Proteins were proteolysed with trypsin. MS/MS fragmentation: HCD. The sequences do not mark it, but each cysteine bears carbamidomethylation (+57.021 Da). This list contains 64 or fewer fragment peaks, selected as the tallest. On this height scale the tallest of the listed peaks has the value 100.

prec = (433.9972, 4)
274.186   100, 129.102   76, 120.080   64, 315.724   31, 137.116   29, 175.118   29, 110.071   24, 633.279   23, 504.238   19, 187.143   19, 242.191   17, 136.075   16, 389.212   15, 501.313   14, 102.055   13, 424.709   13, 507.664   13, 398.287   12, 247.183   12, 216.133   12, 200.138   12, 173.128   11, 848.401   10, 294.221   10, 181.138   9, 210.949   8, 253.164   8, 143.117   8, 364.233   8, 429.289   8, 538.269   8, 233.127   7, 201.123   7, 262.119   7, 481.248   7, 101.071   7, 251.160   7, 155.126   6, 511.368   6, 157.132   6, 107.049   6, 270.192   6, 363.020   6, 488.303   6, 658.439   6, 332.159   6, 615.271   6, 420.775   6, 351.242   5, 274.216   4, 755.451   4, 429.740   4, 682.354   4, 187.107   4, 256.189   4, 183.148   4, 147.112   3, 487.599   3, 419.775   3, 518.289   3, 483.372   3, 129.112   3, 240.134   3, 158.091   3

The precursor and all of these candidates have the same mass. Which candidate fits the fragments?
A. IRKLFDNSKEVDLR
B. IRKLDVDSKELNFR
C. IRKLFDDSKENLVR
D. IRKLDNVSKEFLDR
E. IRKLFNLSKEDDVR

Result: E, IRKLFNLSKEDDVR. Matching the b and y ions to the spectrum gives 7 for A, 5 for B, 10 for C, 5 for D and 14 for E.

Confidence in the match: very high
Fragment assignments: 102.055 (imm(E)) | 120.080 (imm(F)) | 129.112 (imm(R)) | 158.091 (y1-NH3) | 173.128 (internal-LS-CO) | 175.118 (y1) | 201.123 (internal-LS) | 216.133 (internal-SK) | 247.183 (b4-H2O++) | 253.164 (b2-NH3) | 256.189 (b4++) | 262.119 (internal-FN) | 270.192 (b2) | 274.186 (y2) | 389.212 (y3) | 398.287 (b3) | 424.709 (y7++) | 429.740 (p-NH3++++) | 481.248 (y8++) | 483.372 (a4) | 504.238 (y4) | 511.368 (b4) | 538.269 (y9++) | 615.271 (y5-H2O) | 633.279 (y5) | 658.439 (b5) | 755.451 (b6-NH3) | 848.401 (y7)